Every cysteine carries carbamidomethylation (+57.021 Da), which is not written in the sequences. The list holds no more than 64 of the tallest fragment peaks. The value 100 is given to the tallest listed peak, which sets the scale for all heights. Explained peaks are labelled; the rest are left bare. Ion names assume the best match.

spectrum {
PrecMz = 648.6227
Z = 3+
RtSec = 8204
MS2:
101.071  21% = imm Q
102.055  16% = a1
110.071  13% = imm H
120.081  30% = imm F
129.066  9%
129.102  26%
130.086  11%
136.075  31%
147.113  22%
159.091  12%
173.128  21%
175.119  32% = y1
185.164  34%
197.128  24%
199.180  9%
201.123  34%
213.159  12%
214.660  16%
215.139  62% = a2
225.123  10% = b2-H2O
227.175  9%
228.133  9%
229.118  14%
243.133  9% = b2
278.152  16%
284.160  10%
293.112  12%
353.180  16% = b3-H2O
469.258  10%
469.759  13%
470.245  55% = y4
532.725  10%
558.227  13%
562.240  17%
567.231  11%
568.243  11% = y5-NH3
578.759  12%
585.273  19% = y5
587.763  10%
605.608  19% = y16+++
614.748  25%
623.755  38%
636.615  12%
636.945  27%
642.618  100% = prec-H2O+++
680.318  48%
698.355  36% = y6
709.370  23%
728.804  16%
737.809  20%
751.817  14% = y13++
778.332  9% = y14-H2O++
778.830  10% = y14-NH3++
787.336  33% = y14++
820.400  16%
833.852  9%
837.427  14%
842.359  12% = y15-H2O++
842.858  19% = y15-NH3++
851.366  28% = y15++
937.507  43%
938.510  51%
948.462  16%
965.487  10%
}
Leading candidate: ELQAFAQFASDLDAHSR, carrying a calcium ion in place of two protons (+37.947 Da) at an undetermined site (toss-up, 40%)
Measured neutral mass: 1942.846 Da

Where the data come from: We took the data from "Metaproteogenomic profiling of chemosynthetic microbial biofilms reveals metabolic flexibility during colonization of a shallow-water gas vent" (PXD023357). Conditions of this sample: organism: microbial mat metagenome (Epsilon- and Gammaproteobacteria); material: filamentous microbial biofilm; setting: shallow-water marine gas vent, about 3 m depth; extract: total protein, Laemmli buffer and urea, in-gel trypsin digest; method: label-free nanoLC-MS/MS, C18, Q Exactive HF, data-dependent acquisition. Proteolysis: trypsin.